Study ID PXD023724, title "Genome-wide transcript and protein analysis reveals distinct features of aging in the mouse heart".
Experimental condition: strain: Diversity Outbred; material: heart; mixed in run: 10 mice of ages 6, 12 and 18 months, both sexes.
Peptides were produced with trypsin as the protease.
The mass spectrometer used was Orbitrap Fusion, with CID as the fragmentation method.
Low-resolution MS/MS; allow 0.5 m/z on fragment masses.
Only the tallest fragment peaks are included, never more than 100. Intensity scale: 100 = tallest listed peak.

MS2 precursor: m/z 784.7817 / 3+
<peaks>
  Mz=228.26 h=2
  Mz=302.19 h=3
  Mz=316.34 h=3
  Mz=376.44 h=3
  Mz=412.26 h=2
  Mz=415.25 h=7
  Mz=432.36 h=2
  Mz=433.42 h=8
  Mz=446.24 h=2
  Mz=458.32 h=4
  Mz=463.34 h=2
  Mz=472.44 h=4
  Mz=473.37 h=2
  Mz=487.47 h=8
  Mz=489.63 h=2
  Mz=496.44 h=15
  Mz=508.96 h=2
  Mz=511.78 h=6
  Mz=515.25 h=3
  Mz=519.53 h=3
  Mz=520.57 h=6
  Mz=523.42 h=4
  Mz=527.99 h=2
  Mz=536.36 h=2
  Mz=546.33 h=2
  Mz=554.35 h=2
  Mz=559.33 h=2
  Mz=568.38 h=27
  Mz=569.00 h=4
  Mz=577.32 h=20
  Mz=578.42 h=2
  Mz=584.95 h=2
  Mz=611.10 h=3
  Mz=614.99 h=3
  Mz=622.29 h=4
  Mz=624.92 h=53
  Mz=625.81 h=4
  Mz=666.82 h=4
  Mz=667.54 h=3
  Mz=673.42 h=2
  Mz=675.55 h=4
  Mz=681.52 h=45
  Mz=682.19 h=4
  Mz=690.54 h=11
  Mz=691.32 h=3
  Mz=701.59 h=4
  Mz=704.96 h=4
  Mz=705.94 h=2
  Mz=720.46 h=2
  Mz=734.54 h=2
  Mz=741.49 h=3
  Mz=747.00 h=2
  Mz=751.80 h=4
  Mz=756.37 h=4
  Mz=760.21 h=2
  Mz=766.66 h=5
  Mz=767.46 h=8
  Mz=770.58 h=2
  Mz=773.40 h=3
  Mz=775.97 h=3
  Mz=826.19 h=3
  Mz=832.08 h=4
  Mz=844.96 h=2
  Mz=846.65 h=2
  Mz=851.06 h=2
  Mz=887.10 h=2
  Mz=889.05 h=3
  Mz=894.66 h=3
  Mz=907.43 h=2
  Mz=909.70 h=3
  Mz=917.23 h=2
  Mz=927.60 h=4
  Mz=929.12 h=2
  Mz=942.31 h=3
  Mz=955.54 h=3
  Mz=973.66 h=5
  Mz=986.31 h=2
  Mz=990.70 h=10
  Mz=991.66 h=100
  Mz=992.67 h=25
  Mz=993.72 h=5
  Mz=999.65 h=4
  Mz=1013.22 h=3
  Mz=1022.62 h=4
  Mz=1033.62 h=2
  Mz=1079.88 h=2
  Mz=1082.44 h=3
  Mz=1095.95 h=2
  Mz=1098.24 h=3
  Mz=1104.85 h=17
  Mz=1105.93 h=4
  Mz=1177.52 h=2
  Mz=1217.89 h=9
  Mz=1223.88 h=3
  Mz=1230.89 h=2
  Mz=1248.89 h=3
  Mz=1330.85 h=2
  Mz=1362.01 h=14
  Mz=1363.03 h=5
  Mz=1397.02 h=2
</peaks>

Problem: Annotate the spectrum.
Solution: 376.44 y1, 433.42 y2, 520.57 y3, 577.32 y4, 690.54 y5, 894.66 y7, 991.66 y8, 496.44 y8²⁺, 1104.85 y9, 1217.89 y10, 1330.85 y11, 701.59 b5, 909.70 b7, 1022.62 b8, 568.38 b9²⁺, 1248.89 b10, 624.92 b10²⁺, 1362.01 b11, 681.52 b11²⁺, 917.23 b16²⁺, 973.66 y8-H2O, 487.47 a3, 578.42 y4 iso1, 992.67 y8 iso1, 1105.93 y9 iso1, 1363.03 b11 iso1

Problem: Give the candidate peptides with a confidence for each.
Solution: [TMT6plex]-VGEGEHAILLLPGM[Oxidation]LGSGK[TMT6plex]
Chance of being right: 0.98

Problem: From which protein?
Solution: Serine hydrolase BPHL (Bphl, Q8R164), residues 56 to 74.

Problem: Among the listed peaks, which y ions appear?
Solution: y1, y2, y3, y4, y5, y7, y8, y9, y10 and y11.